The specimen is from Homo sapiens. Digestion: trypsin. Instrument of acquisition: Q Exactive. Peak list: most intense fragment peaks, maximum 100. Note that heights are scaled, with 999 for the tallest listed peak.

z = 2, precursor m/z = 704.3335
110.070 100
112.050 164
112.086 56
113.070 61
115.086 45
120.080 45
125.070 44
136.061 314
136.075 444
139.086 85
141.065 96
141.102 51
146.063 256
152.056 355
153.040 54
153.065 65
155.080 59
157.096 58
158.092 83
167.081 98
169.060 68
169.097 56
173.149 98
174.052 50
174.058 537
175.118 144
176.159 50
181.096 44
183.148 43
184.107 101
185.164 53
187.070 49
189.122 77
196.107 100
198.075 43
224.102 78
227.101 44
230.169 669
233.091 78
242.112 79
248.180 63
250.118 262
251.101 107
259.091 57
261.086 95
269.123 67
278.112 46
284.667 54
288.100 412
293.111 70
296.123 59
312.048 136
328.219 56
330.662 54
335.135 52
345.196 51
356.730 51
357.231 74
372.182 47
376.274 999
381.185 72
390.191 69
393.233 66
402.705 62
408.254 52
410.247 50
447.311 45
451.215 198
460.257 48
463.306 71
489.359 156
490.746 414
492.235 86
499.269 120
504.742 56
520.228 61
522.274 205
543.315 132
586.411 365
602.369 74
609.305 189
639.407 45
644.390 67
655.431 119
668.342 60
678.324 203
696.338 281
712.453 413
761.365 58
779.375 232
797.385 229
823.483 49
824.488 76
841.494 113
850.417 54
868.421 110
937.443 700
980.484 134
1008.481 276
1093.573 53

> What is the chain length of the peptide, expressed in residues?
A total of 11 residues.

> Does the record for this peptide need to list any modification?
Yes, modified as follows: a TMT 6/10/11-plex tag on the N-terminus and phosphorylation on S7.

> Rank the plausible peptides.
[TMT6plex]-YESSTAS[Phospho]ALVA (99%)

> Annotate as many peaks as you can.
136.075: Y immonium
189.122: y_2
230.169: whole tag
393.233: b_1
522.274: b_2
609.305: b_3
668.342: a_4
678.324: b_4-H2O
696.338: b_4
779.375: b_5-H2O
797.385: b_5
850.417: b_6-H2O
868.421: b_6
937.443: b_7-H3PO4
1008.481: b_8-H3PO4

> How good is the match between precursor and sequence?
Error in ppm: -0.6 (calculated m/z 704.3339).

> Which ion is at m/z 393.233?
m/z 393.233, ion b_1, the first residue (Y), charge 1+.

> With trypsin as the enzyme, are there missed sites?
No site was missed.

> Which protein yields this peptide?
Small ribosomal subunit protein uS15 (RPS13, P62277), residues 141 to 151.